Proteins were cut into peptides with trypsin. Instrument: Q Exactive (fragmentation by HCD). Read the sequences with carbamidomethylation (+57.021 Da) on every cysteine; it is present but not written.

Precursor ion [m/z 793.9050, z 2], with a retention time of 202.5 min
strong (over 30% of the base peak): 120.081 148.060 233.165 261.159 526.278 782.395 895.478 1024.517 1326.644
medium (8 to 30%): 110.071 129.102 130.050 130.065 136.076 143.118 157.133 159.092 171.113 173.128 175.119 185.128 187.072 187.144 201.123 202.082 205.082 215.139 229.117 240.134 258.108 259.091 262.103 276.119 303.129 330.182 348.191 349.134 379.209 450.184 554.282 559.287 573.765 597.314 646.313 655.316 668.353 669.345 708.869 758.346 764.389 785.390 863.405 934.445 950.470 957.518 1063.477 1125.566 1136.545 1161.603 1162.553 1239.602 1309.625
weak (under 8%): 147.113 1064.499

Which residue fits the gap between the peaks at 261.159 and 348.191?
The peaks are 87.032 apart, matching serine (S) with residue mass 87.032.

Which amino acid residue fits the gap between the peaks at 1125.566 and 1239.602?
The gap comes to 114.036. The residue that fits is asparagine (N), residue mass 114.043.

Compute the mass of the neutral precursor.
First m/z − 1.00728, then × 2: 1585.795 Da.

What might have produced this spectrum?
FLSNTELNAAFGRF
Posterior probability: 0.99

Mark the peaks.
120.081 is imm(F), 173.128 is internal-LS-CO, 201.123 is internal-LS, 202.082 is internal-SN, 233.165 is a2, 261.159 is b2, 303.129 is internal-SNT, 330.182 is b3-H2O, 348.191 is b3, 379.209 is y3, 526.278 is y4, 554.282 is y10-H2O^2, 597.314 is y5, 655.316 is y12-NH3^2, 668.353 is y6, 782.395 is y7, 785.390 is p-NH3^2, 895.478 is y8, 1024.517 is y9, 1125.566 is y10, 1239.602 is y11, 1309.625 is y12-NH3, 1326.644 is y12